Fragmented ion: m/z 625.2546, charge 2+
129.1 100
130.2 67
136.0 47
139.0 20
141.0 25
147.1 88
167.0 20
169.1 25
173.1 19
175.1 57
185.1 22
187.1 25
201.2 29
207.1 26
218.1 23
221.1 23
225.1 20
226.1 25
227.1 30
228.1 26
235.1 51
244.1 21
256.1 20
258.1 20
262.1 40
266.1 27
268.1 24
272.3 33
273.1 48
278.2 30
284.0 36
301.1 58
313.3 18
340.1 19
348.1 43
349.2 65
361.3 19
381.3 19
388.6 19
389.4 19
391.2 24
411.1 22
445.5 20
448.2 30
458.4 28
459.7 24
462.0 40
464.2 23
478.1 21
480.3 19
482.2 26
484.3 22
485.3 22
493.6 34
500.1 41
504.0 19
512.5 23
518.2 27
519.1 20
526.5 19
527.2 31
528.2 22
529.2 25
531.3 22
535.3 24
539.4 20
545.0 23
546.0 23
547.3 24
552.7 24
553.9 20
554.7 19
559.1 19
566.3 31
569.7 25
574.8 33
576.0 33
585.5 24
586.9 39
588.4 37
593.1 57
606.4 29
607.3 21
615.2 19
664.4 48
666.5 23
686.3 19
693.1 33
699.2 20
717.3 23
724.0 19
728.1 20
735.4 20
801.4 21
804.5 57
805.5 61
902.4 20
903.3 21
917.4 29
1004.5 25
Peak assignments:
y1-H2O: 129.1
y1: 147.1
a2: 207.1
b2: 235.1
y2-H2O: 244.1
y2: 262.1
b3: 348.1
y3: 349.2
y4: 448.2
prec-H3PO4++: 576.0
y7-H2O: 717.3
y7: 735.4
y8: 902.4
y9-H3PO4: 917.4
y10-H3PO4: 1004.5
Sequence: M[Oxidation]SIS[Phospho]EGTVSDK
P(correct): 0.50
Also possible: M[Oxidation]SISEGT[Phospho]VSDK (confidence 0.45)
These differ only in where the modification sits.
Taxon: Mus musculus; Precursor neutral mass: 1248.495 Da

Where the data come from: Organism of origin: Mus musculus. The mass spectrometer was Orbitrap Fusion Lumos. Low-resolution MS/MS; allow 0.5 m/z on fragment masses.